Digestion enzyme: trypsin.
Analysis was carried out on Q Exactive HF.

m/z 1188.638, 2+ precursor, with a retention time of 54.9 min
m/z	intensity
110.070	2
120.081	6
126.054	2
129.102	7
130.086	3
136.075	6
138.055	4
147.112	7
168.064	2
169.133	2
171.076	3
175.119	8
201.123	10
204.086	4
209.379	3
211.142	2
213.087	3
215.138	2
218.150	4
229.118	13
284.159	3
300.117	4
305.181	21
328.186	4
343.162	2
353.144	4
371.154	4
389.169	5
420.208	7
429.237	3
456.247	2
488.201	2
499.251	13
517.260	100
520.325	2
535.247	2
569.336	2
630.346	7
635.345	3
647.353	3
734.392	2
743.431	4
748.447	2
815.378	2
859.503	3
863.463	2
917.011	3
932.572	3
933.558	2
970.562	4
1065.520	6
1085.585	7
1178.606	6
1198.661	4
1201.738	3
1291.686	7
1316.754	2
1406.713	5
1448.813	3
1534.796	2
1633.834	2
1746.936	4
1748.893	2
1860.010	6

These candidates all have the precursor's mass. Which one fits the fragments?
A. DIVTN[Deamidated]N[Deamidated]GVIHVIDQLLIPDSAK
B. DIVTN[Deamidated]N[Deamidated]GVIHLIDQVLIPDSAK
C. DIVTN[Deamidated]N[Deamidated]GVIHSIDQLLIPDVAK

B, i.e. DIVTN[Deamidated]N[Deamidated]GVIHLIDQVLIPDSAK. Matches (b and y ions) = 18 for A, 25 for B and 10 for C.

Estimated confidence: very high
Ions assigned: 110.070 is imm H, 129.102 is y1-H2O, 130.086 is y1-NH3, 147.112 is y1, 201.123 is a2, 211.142 is IP internal, 213.087 is PD internal, 218.150 is y2, 229.118 is b2, 300.117 is PDS internal, 305.181 is y3, 328.186 is b3, 343.162 is DQV internal, 371.154 is PDSA internal, 420.208 is y4, 429.237 is b4, 456.247 is IDQV internal, 499.251 is y5-H2O, 517.260 is y5, 630.346 is y6, 743.431 is y7, 815.378 is b8, 859.503 is y16++, 917.011 is y17++, 970.562 is y9, 1065.520 is b10, 1085.585 is y10, 1178.606 is b11, 1198.661 is y11, 1291.686 is b12, 1406.713 is b13, 1448.813 is y13, 1534.796 is b14, 1633.834 is b15, 1746.936 is b16, 1860.010 is b17